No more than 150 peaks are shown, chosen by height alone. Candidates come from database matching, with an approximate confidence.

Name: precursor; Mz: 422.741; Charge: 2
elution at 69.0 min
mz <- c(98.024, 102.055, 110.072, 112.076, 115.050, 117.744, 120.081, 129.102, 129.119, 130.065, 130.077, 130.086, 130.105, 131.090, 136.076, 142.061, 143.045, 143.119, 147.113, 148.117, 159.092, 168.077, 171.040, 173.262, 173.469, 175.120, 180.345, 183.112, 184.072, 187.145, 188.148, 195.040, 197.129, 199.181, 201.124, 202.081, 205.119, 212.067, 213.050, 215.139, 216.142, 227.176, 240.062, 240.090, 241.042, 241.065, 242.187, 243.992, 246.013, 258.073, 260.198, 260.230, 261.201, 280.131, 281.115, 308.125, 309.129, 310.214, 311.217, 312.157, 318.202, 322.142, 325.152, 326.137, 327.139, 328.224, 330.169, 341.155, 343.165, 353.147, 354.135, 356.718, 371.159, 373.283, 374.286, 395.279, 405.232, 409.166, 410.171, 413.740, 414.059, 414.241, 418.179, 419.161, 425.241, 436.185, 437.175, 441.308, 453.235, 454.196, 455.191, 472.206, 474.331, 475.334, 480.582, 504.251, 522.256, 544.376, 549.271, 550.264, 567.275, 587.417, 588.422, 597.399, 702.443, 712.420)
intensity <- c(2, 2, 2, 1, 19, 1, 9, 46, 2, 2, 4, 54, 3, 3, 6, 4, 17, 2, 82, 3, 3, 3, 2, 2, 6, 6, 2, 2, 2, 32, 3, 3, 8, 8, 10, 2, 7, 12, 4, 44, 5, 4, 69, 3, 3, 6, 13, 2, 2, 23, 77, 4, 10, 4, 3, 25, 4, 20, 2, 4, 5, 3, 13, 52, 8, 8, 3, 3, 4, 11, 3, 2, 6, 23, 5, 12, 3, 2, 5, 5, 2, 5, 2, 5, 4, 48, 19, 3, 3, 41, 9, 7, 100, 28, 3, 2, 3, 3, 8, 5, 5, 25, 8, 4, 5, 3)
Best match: (fo)-NDITLLK (about even, 45%) / (fo)-NDLTLLK (about even, 45%)
Leucine and isoleucine cannot be told apart here.
Peak annotations (best match):
a(1): 115.050
y(1)-H2O: 129.102
y(1)-NH3: 130.086
y(1)-NH3 13C: 131.090
b(1): 143.045
y(1): 147.113
y(1) 13C: 148.117
int(IT-CO): 187.145
int(IT-CO) 13C: 188.148
int(IT-H2O): 197.129
int(LL-CO): 199.181
int(IT): 215.139
int(IT) 13C: 216.142
int(LL): 227.176
b(2)-H2O: 240.062
b(2)-H2O 13C: 241.065
y(2)-H2O: 242.187
b(2): 258.073
y(2): 260.198
y(2) 13C: 261.201
int(ITL-H2O): 310.214
int(ITL-H2O) 13C: 311.217
int(DIT-H2O): 312.157
int(ITL): 328.224
int(DIT): 330.169
a(3): 343.165
b(3)-H2O: 353.147
b(3)-NH3: 354.135
b(3): 371.159
y(3): 373.283
y(3) 13C: 374.286
precursor-H2O^2: 413.740
precursor-H2O^2 13C: 414.241
int(ITLL): 441.308
b(4)-H2O: 454.196
b(4): 472.206
y(4): 474.331
y(4) 13C: 475.334
b(5)-H2O: 567.275
y(5): 587.417
y(5) 13C: 588.422
y(6): 702.443

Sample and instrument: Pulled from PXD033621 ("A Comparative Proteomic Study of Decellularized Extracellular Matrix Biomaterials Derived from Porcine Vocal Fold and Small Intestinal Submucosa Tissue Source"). In terms of species, the sample is from Sus scrofa. Vocal fold dECM made by NaCl lysis, nuclease and isopropanol washes, then cryomilling. Lysates run as a single stacking gel band, reduced with DTT, alkylated with iodoacetic acid, trypsin digested. Nano-LC C18 3 h gradient, Orbitrap Fusion, HCD top speed. enzyme=trypsin. Tandem mass spectra were obtained on Orbitrap Fusion.